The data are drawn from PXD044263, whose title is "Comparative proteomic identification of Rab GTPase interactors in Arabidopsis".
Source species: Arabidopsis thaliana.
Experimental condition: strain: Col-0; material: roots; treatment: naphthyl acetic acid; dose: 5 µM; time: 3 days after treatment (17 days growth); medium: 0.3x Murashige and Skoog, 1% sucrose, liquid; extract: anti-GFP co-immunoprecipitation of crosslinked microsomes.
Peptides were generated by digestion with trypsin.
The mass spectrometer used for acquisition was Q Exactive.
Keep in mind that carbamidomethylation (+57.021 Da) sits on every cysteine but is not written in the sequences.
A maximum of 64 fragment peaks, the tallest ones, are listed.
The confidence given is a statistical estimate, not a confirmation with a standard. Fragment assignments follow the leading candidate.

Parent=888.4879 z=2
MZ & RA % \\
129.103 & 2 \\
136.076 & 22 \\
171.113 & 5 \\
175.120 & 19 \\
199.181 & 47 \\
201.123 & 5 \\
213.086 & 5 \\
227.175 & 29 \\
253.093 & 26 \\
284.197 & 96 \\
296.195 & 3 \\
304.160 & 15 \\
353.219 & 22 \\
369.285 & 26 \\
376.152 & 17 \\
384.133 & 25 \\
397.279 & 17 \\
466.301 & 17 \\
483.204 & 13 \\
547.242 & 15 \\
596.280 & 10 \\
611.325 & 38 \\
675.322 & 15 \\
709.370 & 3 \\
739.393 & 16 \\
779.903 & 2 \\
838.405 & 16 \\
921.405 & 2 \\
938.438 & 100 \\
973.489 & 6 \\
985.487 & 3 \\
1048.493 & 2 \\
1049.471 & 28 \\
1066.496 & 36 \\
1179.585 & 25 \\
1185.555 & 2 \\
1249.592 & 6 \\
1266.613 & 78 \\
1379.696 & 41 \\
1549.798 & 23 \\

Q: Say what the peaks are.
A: y1 +R 175.120, y2 +E 304.160, y5 +GGE 547.242, y8 +PFF 938.438, y9 +Q 1066.496, y10 +I 1179.585, y11 +S 1266.613, y12 +I 1379.696, y14 +GL 1549.798, b2 +LI 227.175, b3 +G 284.197, b4 +L 397.279, y8-17 921.405, y9-18 1048.493, y9-17 1049.471, y11-17 1249.592, a2 199.181, a4 369.285, internal IG 171.113, internal IS 201.123

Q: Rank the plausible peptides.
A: LIGLISIQPFFGGEER [0.99]

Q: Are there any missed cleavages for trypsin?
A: Zero.

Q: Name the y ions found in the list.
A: y1, y2, y5, y8, y9, y10, y11, y12 and y14.